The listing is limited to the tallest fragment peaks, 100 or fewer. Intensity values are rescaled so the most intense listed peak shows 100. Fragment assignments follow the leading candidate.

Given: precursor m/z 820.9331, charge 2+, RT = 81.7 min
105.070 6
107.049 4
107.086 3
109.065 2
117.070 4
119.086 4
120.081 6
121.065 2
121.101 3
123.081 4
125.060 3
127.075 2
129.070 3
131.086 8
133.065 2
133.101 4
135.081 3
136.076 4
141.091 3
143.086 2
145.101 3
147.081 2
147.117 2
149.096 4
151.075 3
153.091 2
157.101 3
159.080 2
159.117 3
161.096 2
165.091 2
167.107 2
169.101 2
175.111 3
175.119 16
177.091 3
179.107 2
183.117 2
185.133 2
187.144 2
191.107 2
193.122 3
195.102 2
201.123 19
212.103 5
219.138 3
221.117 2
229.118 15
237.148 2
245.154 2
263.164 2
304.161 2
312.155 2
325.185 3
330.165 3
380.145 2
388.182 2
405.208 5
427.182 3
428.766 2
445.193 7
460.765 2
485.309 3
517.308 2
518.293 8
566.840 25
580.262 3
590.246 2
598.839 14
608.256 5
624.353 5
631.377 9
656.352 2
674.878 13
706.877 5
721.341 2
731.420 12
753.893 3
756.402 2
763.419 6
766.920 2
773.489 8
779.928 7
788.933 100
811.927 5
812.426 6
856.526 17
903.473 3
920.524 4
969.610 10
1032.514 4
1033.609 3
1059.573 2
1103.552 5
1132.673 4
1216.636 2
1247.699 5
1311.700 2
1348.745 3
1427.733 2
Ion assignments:
136.076  immonium Y
175.119  y1
201.123  a2
229.118  b2
304.161  y2
312.155  b3-18
330.165  b3
380.145  TDY internal
388.182  y3-17
405.208  y3
427.182  b4-18
428.766  y7-64^2+
445.193  b4
460.765  y7^2+
485.309  y8-64^2+
517.308  y8^2+
518.293  y4
566.840  y9-64^2+
580.262  a5
590.246  b5-18
598.839  y9^2+
608.256  b5
624.353  y10-64^2+
631.377  y5
656.352  y10^2+
674.878  y11-64^2+
706.877  y11^2+
721.341  b6
731.420  y12-64^2+
763.419  y12^2+
773.489  y6
788.933  parent-64^2+
811.927  parent-18^2+
812.426  parent-17^2+
856.526  y7-64
920.524  y7
969.610  y8-64
1033.609  y8
1059.573  b9-64
1132.673  y9-64
1247.699  y10-64
1311.700  y10
1348.745  y11-64
Ranked matches: {"DLTDYLM(ox)K(me)ILTER": "90%"}
Formula: C72H121N17O24S | Calculated mass: 1639.8491 Da | Precursor error: +1.5 ppm | Backbone bonds with an ion: 12 of 12

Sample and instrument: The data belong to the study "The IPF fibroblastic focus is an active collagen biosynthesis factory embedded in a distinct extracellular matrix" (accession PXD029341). Source organism: Homo sapiens. Sample conditions: material: lung tissue, laser capture microdissected; clinical group: non-fibrotic control. Proteins were subjected to digestion with trypsin. Peptides were fragmented with HCD and the spectra were recorded on Q Exactive HF.